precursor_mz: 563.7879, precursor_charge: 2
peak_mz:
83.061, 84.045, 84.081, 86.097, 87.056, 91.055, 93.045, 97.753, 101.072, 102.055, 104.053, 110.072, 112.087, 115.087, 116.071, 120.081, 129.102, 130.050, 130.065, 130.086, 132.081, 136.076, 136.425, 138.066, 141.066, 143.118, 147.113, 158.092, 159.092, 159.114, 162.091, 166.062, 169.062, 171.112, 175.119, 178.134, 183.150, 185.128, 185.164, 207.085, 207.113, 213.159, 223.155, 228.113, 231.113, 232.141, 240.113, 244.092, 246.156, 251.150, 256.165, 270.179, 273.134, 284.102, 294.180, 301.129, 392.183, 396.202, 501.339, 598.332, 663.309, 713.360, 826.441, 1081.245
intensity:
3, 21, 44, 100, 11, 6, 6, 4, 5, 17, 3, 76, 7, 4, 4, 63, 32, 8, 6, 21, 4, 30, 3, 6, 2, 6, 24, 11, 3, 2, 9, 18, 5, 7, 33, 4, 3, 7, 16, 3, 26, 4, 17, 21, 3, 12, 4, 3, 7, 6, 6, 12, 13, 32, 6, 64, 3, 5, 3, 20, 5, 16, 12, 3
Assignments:
86.097,imm(L/I)
110.072,imm(H)
112.087,imm(R-17)
120.081,imm(F)
136.076,imm(Y)
158.092,y_1-17
175.119,y_1
223.155,internal HI-28
251.150,internal HI
273.134,a_2
301.129,b_2
392.183,internal IDY
396.202,b_3-18
598.332,y_4
713.360,y_5
826.441,y_6
Potential peptides:
- YHIDYFLR - fairly confident, 95%
PTMs: none
Chemical formula: C55H75N13O13
Theoretical neutral mass: 1125.5607 Da
Error: +0.5 ppm
Matched intensity: 51%
Backbone bonds with an ion: 4 of 7
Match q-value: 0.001
Stretches of unproven order: Y1-H2, Y5-L7

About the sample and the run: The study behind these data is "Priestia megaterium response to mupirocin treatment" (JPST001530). organism=Priestia megaterium NBRC 15308 = ATCC 14581. Sample conditions: strain: NBRC 15308 (ATCC 14581). Digestion of the proteins employed trypsin. Run on Q Exactive.